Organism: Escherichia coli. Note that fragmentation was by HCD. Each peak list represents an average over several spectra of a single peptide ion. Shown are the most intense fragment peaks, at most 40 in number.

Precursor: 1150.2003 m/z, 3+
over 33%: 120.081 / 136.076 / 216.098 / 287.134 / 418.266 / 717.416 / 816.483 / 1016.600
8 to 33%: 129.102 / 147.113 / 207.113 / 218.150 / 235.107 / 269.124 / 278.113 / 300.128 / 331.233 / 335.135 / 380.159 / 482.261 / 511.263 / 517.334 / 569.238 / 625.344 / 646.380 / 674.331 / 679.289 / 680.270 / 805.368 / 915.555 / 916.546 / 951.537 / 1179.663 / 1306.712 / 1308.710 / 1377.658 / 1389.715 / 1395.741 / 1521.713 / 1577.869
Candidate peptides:
#1 FSYNGQPLYHYMGC(cam)STFSEYTVVAEVSLAK [99%]
Chemical formula: C157H226N36O48S2
Explained intensity: 76%
Cleavages seen: 15 of 29
From protein: S-(hydroxymethyl)glutathione dehydrogenase (frmA, P25437)
Taxon: Escherichia coli
Residues the ladder does not order: F1-S2, Y3-G5, Q6-F17
Ions assigned: 120.08 imm(F), 129.10 y1-H2O, 136.08 imm(Y), 147.11 y1, 207.11 a2, 218.15 y2, 235.11 b2, 278.11 internal YN, 300.13 internal NGQ, 331.23 y3, 335.14 internal YNG, 380.16 b3-H2O, 418.27 y4, 511.26 internal PLYH, 517.33 y5, 569.24 b5, 646.38 y6, 674.33 internal PLYHY, 679.29 b6-H2O, 680.27 b6-NH3, 717.42 y7, 805.37 internal PLYHYM, 816.48 y8, 915.56 y9, 916.55 y9 iso1, 1016.60 y10, 1179.66 y11, 1308.71 y12, 1395.74 y13